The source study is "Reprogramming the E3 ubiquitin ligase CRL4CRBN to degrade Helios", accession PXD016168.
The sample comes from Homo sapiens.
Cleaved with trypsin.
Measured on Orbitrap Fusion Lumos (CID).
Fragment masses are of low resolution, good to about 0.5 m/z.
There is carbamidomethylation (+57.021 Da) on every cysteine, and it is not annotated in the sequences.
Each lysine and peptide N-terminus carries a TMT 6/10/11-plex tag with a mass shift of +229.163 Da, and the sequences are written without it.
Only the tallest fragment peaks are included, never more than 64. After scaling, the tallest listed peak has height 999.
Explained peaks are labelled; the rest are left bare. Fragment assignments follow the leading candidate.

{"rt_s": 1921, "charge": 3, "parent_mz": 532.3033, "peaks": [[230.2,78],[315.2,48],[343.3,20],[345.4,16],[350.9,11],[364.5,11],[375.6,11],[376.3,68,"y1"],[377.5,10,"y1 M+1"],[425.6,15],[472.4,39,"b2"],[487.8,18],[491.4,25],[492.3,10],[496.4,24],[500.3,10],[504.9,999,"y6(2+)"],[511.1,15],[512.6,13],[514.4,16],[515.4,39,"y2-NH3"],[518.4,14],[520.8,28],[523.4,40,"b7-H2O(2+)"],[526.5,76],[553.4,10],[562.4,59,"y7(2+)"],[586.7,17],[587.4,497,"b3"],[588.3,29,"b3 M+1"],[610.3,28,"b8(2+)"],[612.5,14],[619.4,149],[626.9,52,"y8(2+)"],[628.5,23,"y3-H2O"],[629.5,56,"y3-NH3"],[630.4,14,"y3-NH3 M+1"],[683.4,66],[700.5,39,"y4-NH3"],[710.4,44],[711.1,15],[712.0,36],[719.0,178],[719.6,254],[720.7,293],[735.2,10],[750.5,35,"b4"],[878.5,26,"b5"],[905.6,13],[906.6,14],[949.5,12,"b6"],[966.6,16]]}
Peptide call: LEDYQANRK - 99%
Modifications: only the fixed ones; Mass error: +0.0 ppm; Explained intensity: 57%; Protein match: Nuclear pore complex protein Nup98-Nup96 (NUP98, P52948); Protein's organism: Homo sapiens; Observed mass: 1593.888 Da; Residues whose order the peaks leave open: N7-R8